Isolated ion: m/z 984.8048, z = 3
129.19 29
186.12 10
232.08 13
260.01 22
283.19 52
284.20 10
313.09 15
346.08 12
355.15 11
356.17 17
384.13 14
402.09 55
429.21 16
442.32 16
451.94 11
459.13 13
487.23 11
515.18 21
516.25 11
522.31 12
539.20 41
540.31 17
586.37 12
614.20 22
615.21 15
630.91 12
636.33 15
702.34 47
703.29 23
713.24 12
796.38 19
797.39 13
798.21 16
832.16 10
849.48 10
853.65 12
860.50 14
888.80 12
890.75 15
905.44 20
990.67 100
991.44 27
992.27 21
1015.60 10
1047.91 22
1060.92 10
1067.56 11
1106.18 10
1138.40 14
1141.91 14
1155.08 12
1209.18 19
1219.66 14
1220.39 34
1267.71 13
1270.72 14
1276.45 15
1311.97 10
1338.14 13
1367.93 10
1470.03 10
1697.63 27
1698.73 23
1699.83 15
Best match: SGDAAIVDMIPGKPMCVESFSDYPPLGR [almost certain]
Modifications: none
Precursor mass error: +2.0 ppm
Bond coverage: 12 of 27
Taxon: Xenopus laevis
Neutral mass: 2951.393 Da
Order not fixed by the main ion series: S1-D3, D8-I10, P11-K13, P14-E18, S19-D22, P25-L26, G27-R28
Fragment annotation:
129.19 29 n/a
186.12 10 n/a
232.08 13 y2
260.01 22 b3
283.19 52 n/a
284.20 10 n/a
313.09 15 b4-18
346.08 12 n/a
355.15 11 n/a
356.17 17 n/a
384.13 14 b5-18
402.09 55 b5
429.21 16 n/a
442.32 16 y4
451.94 11 n/a
459.13 13 n/a
487.23 11 b10^2+ or a6
515.18 21 b6
516.25 11 n/a
522.31 12 y5-17
539.20 41 y5
540.31 17 y5 13C
586.37 12 n/a
614.20 22 b7
615.21 15 n/a
630.91 12 n/a
636.33 15 n/a
702.34 47 y6
703.29 23 y6 13C
713.24 12 n/a
796.38 19 n/a
797.39 13 n/a
798.21 16 n/a
832.16 10 n/a
849.48 10 y15^2+
853.65 12 n/a
860.50 14 n/a
888.80 12 n/a
890.75 15 n/a
905.44 20 n/a
990.67 100 y18^2+
991.44 27 n/a
992.27 21 n/a
1015.60 10 n/a
1047.91 22 n/a
1060.92 10 n/a
1067.56 11 n/a
1106.18 10 n/a
1138.40 14 y10
1141.91 14 n/a
1155.08 12 n/a
1209.18 19 n/a
1219.66 14 y22^2+
1220.39 34 n/a
1267.71 13 n/a
1270.72 14 n/a
1276.45 15 y23^2+
1311.97 10 y24^2+
1338.14 13 y25-18^2+
1367.93 10 n/a
1470.03 10 n/a
1697.63 27 y15
1698.73 23 y15 13C
1699.83 15 n/a

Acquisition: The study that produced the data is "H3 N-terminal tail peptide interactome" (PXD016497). The sample was prepared from Xenopus laevis. Conditions of this sample: material: egg extract; extract: biotinylated H3.3 N-terminal tail peptide pull-down, streptavidin beads. Enzyme: trypsin. Spectra were acquired by HCD fragmentation; the instrument was Orbitrap Fusion. Expect fragment mass errors of up to 0.5 m/z.